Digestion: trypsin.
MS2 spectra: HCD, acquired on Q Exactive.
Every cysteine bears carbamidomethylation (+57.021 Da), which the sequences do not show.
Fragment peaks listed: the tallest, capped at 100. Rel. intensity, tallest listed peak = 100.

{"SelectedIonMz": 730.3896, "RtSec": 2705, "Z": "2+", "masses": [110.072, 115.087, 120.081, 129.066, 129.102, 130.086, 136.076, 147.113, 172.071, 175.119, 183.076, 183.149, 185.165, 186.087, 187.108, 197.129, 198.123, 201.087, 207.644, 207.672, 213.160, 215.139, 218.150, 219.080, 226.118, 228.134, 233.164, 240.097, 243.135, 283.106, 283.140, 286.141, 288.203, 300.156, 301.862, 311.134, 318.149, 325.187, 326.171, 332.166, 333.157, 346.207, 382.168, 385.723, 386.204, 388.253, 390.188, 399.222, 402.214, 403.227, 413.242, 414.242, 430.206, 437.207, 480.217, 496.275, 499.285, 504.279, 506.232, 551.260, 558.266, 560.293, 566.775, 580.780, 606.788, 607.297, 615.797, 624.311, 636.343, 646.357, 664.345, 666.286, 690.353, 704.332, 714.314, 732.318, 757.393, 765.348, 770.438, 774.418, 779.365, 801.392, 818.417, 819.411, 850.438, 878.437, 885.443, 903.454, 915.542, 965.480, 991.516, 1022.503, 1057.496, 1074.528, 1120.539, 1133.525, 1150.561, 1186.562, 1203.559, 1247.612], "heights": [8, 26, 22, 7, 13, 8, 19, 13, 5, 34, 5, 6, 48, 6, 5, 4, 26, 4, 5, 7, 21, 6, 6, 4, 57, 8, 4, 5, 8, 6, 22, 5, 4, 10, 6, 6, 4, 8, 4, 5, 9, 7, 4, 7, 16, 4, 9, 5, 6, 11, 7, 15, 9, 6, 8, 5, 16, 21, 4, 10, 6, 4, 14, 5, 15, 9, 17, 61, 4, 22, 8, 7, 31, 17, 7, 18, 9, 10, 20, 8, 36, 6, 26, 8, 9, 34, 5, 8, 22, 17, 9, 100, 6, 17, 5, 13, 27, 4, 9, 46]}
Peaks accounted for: y1 175.119; y3 403.227; y4 504.279; y5 690.353; y6 818.417; y7 965.480; y8 1022.503; y9 1150.561; y10 1247.612; y10++ 624.311; b2 213.160; y3-NH3 386.204; y6-NH3 801.392; y9-NH3 1133.525; y9-H2O++ 566.775; y10-NH3++ 615.797; a2 185.165; internal PQG 283.140; internal VPQ 325.187; internal QGF 333.157; internal PQGF 430.206; internal PQGFQ 558.266; immonium F 120.081
Assignment: IVPQGFQWTVER (confidence 99%)
Precursor error: +1.8 ppm
Bonds covered: 9 of 11
Observed mass: 1458.765 Da
Residues the ladder does not order: I1-V2, V10-E11